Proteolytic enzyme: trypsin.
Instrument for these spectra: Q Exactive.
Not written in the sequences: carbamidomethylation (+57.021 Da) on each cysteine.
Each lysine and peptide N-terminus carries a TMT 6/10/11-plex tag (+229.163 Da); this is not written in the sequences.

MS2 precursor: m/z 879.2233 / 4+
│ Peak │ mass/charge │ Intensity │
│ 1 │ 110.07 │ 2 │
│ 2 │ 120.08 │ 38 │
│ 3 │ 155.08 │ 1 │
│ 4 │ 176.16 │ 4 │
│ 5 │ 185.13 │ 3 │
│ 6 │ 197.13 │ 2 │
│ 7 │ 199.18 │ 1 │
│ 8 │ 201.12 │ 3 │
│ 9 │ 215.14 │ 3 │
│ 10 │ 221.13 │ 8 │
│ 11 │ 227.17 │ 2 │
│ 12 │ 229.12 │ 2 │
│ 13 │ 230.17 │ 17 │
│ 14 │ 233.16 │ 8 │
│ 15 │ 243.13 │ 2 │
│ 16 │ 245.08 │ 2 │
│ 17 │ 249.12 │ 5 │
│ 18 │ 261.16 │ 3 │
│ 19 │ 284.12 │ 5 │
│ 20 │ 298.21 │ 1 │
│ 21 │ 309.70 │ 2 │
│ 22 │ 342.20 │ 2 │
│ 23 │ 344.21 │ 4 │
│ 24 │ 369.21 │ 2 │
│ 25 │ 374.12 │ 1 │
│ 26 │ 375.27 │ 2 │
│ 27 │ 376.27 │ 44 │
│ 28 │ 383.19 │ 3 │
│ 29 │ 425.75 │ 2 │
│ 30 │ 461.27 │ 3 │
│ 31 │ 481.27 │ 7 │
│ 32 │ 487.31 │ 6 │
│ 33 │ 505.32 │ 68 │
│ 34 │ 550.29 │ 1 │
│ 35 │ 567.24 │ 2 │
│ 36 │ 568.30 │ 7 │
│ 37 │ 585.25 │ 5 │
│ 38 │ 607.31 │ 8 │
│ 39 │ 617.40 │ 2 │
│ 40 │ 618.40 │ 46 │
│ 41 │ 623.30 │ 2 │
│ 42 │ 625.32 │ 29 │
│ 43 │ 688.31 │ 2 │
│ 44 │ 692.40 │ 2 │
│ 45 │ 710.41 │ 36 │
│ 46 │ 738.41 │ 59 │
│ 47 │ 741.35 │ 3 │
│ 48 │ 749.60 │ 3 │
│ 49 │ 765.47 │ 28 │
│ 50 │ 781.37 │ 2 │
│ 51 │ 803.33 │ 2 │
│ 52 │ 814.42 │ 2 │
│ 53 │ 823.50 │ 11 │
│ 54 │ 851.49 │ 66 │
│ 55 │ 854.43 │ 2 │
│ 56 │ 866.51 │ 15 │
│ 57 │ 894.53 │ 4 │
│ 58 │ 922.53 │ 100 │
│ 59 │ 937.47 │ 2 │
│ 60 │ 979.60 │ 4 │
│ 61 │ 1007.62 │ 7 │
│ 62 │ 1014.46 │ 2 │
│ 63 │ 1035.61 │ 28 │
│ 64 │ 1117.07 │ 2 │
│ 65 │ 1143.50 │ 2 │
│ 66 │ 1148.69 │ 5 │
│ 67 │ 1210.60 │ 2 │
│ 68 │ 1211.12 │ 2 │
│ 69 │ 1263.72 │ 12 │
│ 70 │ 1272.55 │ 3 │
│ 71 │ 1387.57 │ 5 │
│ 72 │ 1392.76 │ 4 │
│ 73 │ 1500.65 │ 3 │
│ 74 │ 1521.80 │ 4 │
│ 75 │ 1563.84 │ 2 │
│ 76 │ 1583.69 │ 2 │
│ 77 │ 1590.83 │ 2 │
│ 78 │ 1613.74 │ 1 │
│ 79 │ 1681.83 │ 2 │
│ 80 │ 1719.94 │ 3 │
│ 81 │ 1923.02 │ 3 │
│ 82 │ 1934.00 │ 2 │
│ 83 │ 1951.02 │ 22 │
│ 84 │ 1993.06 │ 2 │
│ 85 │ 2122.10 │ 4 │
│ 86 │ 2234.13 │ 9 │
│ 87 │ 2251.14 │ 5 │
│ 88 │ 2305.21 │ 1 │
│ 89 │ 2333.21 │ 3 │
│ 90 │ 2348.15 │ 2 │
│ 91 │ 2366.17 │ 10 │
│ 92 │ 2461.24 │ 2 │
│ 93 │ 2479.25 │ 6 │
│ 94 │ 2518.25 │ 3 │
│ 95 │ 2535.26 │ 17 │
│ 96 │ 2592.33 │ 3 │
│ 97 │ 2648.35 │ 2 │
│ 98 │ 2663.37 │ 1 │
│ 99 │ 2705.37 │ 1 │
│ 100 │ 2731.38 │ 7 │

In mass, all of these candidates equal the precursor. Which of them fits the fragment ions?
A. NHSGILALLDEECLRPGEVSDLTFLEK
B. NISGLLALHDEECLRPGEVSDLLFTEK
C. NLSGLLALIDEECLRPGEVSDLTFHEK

The answer is A.

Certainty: 99%
Explained peaks: [(922.53, "b7"), (505.32, "y2"), (851.49, "b6"), (738.41, "b5"), (618.40, "y3"), (376.27, "y1"), (120.08, "immonium F"), (710.41, "a5"), (625.32, "b4"), (1035.61, "b8"), (765.47, "y4"), (1951.02, "b15"), (230.17, "cleaved tag"), (2535.26, "b21"), (866.51, "y5"), (1263.72, "b10"), (823.50, "a6"), (2366.17, "y18"), (2234.13, "b18"), (221.13, "internal TF-CO"), (233.16, "internal FL-CO"), (607.31, "b4-H2O"), (1007.62, "a8"), (2731.38, "b23-H2O"), (481.27, "b2"), (568.30, "b3"), (487.31, "y2-H2O"), (2479.25, "y19"), (2251.14, "y17"), (1148.69, "b9"), (249.12, "internal TF"), (284.12, "internal PGE"), (585.25, "internal PGEVSD"), (1521.80, "b12"), (979.60, "y6"), (2122.10, "y16"), (344.21, "b1"), (894.53, "a7"), (1392.76, "b11"), (261.16, "internal FL"), (383.19, "internal PGEV"), (2333.21, "b19"), (2592.33, "y20"), (2518.25, "b21-NH3"), (185.13, "internal LA"), (215.14, "internal LT"), (201.12, "internal LD-CO"), (1923.02, "a15"), (1719.94, "y13"), (1993.06, "y15"), (1563.84, "y12"), (2648.35, "b22"), (229.12, "internal LD"), (2348.15, "y18-H2O"), (1934.00, "b15-NH3"), (1681.83, "b13"), (110.07, "immonium H"), (1117.07, "y17-H2O++"), (245.08, "internal DE"), (243.13, "internal LE"), (2461.24, "y19-H2O"), (342.20, "internal LLD"), (197.13, "internal LT-H2O"), (227.17, "internal IL"), (309.70, "y3++"), (199.18, "internal IL-CO"), (374.12, "internal DEE"), (298.21, "internal ILA"), (2305.21, "a19"), (155.08, "internal PG"), (2663.37, "y21"), (550.29, "b3-H2O")]